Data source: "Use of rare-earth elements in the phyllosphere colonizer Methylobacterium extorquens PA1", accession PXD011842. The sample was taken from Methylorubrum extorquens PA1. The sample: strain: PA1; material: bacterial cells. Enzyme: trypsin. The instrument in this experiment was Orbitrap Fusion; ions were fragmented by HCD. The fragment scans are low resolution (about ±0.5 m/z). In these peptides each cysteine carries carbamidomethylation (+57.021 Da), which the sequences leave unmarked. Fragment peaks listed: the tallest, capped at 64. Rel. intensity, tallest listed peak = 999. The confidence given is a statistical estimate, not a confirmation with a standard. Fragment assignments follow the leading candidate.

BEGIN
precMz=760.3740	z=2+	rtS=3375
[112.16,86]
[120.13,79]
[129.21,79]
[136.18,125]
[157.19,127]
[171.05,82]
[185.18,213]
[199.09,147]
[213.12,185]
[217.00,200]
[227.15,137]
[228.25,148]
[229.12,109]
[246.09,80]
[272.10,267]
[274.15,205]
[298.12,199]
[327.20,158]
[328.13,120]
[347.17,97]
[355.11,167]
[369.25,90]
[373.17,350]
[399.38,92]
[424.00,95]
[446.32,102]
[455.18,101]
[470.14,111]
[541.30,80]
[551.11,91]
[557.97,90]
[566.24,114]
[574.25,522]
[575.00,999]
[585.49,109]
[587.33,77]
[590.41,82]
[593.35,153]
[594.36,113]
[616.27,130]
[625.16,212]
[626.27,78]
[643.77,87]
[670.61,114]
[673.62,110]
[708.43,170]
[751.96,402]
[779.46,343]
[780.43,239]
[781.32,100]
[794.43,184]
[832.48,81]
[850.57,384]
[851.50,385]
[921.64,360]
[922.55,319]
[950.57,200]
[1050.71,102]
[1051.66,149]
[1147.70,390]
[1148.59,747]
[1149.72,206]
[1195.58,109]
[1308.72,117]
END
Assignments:
347.17	y(3)+ +ATR
446.32	y(4)+ +V
593.35	y(5)+ +F
708.43	y(6)+ +D
779.46	y(7)+ +A
850.57	y(8)+ +A
921.64	y(9)+ +A
1050.71	y(10)+ +E
1147.70	y(11)+ +P
574.25	y(11)++
625.16	y(12)++ +T
157.19	b(2)+ +VG
272.10	b(3)+ +D
373.17	b(4)+ +T
470.14	b(5)+ +P
587.33	b(12)++
832.48	y(8)-H2O+
355.11	b(4)-H2O+
794.43	b(9)-H2O+
129.21	a(2)+
120.13	immonium F
Proposed sequence: VGDTPEAAADFVATR (confidence 0.98)
Modifications: none; Monoisotopic mass: 1518.7314 Da; Neutral mass: 1518.733 Da; Residues the ladder does not order: V1-G2, A13-R15